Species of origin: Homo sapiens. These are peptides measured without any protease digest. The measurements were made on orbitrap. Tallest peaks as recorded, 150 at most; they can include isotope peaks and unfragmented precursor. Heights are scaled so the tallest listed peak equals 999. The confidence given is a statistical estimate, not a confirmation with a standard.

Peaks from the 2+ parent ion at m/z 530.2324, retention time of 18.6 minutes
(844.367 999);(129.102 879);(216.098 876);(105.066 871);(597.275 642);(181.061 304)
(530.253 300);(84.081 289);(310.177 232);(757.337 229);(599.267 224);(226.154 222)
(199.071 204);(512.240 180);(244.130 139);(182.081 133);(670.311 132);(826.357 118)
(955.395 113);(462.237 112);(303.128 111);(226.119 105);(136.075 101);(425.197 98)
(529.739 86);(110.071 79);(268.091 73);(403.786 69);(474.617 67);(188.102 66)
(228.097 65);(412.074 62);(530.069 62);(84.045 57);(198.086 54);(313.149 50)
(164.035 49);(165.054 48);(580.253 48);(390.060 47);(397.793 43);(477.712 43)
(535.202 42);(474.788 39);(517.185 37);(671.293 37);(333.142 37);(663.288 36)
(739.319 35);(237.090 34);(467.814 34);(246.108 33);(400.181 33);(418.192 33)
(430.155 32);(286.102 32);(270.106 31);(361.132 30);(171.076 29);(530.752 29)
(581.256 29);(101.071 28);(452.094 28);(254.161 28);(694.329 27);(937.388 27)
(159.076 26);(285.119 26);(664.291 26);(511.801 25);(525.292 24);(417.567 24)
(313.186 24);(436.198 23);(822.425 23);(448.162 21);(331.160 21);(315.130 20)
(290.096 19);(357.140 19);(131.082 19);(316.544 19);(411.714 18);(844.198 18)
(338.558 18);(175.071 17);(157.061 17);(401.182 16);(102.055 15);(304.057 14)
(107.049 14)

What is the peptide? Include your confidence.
{"SQSSASSDKY": "confident, 99%"}

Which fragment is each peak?
182.08 y1; 310.18 y2; 425.20 y3; 512.24 y4; 599.27 y5; 670.31 y6; 757.34 y7; 844.37 y8; 216.10 b2; 303.13 b3; 739.32 y7-H2O; 826.36 y8-H2O; 955.40 y9-NH3; 477.71 y9-H2O++; 198.09 b2-H2O; 199.07 b2-NH3; 285.12 b3-H2O; 286.10 b3-NH3; 188.10 a2; 131.08 SA-CO internal; 157.06 SS-H2O internal; 159.08 SA internal; 175.07 SS internal; 228.10 SSA-H2O internal; 244.13 DK internal; 246.11 SSA internal; 290.10 SSD internal; 313.15 SDK-H2O internal; 331.16 SDK internal; 333.14 SSAS internal; 361.13 ASSD internal; 418.19 SSDK internal; 84.05 immonium Q-NH3; 84.08 immonium K-NH3; 101.07 immonium Q; 136.08 immonium Y